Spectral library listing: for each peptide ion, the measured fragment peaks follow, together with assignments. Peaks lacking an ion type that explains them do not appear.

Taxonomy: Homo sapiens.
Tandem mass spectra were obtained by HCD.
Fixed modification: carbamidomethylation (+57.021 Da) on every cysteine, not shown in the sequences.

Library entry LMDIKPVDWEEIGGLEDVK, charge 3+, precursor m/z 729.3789
  (1585.784 76) <y(14)>
  (1356.657 112) <b(11)>
  (1227.613 51) <b(10)>
  (1098.567 111) <b(9)>
  (1088.556 64) <y(10)>
  (959.508 228) <y(9)>
  (941.500 63) <y(9)-H2O>
  (912.493 149) <b(8)>
  (830.465 299) <y(8)>
  (755.375 80) <b(13)-NH3++>
  (717.381 999) <y(7)>
  (660.359 219) <y(6)>
  (603.339 47) <y(5)>
  (490.253 74) <y(4)>
  (361.210 109) <y(3)>
  (360.160 229) <b(3)>
  (312.156 73) <internal PVD>
  (259.094 48) <internal EE>
  (246.182 189) <y(2)>
  (245.133 118) <b(2)>
  (228.135 46) <internal IGG>
  (217.138 333) <a(2)>
  (197.129 67) <internal PV>
  (169.134 413) <internal PV-CO>
  (159.092 210) <immonium W>
  (147.113 96) <y(1)>
  (129.103 262) <y(1)-H2O>
Posterior probability: 0.99